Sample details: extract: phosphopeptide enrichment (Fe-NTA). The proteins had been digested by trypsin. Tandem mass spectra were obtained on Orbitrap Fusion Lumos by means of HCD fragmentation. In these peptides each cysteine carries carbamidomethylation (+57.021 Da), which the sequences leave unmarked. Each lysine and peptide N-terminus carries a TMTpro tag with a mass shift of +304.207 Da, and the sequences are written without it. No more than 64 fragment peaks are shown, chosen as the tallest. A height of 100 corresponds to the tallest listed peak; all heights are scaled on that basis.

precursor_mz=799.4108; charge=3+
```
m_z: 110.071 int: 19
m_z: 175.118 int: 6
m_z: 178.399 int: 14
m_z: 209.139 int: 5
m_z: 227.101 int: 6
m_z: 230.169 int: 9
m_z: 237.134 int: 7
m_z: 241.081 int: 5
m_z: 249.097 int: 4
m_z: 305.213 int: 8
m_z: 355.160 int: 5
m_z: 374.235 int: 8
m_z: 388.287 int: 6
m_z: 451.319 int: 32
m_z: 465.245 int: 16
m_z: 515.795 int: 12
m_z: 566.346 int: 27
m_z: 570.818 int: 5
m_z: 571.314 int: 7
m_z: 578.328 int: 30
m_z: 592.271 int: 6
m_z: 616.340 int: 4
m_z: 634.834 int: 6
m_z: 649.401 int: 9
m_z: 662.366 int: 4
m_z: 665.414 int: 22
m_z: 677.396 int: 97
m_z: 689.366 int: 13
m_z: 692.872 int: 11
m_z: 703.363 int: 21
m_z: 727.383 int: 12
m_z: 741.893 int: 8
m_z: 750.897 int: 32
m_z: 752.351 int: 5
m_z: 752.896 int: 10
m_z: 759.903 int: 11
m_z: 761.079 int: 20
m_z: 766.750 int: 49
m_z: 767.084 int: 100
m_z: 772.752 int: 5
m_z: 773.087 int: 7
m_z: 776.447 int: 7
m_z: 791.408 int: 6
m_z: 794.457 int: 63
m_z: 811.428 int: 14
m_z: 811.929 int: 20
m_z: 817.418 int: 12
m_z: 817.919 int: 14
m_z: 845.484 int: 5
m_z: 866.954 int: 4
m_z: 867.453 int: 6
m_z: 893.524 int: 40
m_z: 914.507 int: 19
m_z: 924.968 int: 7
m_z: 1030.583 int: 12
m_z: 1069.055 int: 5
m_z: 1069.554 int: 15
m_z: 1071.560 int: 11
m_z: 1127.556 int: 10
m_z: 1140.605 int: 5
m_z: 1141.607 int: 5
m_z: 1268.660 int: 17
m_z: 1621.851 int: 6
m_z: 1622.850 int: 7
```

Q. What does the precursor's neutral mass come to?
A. 2395.211 Da; that is (m/z − 1.00728) times 3.

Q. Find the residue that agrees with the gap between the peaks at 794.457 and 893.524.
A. The gap amounts to 99.067; the matching residue is valine (V) at residue mass 99.068.

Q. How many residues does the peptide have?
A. The peptide is 15 residues long.

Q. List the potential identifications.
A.
#1 CLVPAS[Phospho]PEQHVEVDK [very high, 99%]

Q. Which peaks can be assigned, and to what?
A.
Imm-H 110.071
internal HV-CO 209.139
internal PE 227.101
internal HV 237.134
whole tag 305.213
internal PEQ 355.160
y1 451.319
b1 465.245
y6²⁺ 515.795
y2 566.346
y7-H2O²⁺ 570.818
y7-NH3²⁺ 571.314
b2 578.328
a3 649.401
y3 665.414
b3 677.396
y9²⁺ 692.872
b10-H3PO4²⁺ 703.363
y10-H3PO4²⁺ 727.383
b10²⁺ 752.351
b11-H3PO4²⁺ 752.896
prec-H3PO4³⁺ 766.750
prec-H3PO4³⁺ 13C 767.084
y4-H2O 776.447
y4 794.457
y12-H3PO4²⁺ 811.428
y12-H3PO4²⁺ 13C 811.929
b12-H3PO4²⁺ 817.418
b12-H3PO4²⁺ 13C 817.919
b5 845.484
b13-H3PO4²⁺ 866.954
b13-H3PO4²⁺ 13C 867.453
y5 893.524
b6-H3PO4 914.507
y6 1030.583
b8-H3PO4 1140.605
y7-NH3 1141.607
b9-H3PO4 1268.660
y12-H3PO4 1621.851
y12-H3PO4 13C 1622.850

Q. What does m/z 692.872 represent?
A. That's y9²⁺ at m/z 692.872, in other words the last 9 residues (PEQHVEVDK), charge 2+.

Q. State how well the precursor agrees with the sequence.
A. m/z calculated: 799.4107. Resulting error: +0.1 ppm.

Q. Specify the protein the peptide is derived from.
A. Rho GTPase-activating protein 4 (ARHGAP4, P98171), residues 855 to 869.

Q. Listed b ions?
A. b1, b2, b3, b5 and b10.